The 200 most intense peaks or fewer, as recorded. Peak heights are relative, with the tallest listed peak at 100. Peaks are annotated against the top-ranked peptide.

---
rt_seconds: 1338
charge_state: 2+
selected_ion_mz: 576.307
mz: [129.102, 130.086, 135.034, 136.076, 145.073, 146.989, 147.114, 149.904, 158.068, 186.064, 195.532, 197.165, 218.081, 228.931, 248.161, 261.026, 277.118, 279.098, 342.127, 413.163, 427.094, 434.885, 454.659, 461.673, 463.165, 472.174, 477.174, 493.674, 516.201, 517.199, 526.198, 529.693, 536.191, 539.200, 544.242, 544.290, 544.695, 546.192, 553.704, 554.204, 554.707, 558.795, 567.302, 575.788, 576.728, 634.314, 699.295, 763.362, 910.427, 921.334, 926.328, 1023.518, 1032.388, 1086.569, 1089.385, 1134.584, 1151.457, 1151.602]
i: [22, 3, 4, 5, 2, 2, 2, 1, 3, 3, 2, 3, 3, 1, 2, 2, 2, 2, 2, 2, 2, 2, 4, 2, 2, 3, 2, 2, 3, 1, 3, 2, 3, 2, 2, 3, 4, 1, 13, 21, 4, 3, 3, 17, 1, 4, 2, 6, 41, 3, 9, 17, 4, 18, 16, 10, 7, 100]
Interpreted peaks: 147.114 y1; 248.161 y2; 634.314 y6; 763.362 y7; 910.427 y8; 1023.518 y9; 129.102 y1-H2O; 130.086 y1-NH3; 567.302 p-H2O(2+); 1151.602 p
Call: KIFEGNTNTK (0.99)
Mods: none; Formula: C50H82N14O17; Bonds covered: 6 of 9; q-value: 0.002; Measured neutral mass: 1150.599 Da

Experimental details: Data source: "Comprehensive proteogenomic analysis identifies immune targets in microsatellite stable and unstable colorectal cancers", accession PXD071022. Species of origin: Homo sapiens. Frozen tumour tissue was homogenised and lysed in CHAPS. MHC I complexes were immunoprecipitated with W6/32, eluted with acid and peptides desalted on C18 stage tips. Runs used a nanoLC Aurora 25 cm C18 column with a 106 min gradient on an Orbitrap Ascend in DDA mode. The sample: material: primary tumor tissue (sigmoid colon); clinical group: colon adenocarcinoma; extract: HLA class I peptides (W6/32 immunoprecipitation). Protease treatment was omitted before the peptides were measured. Measured on Orbitrap Ascend.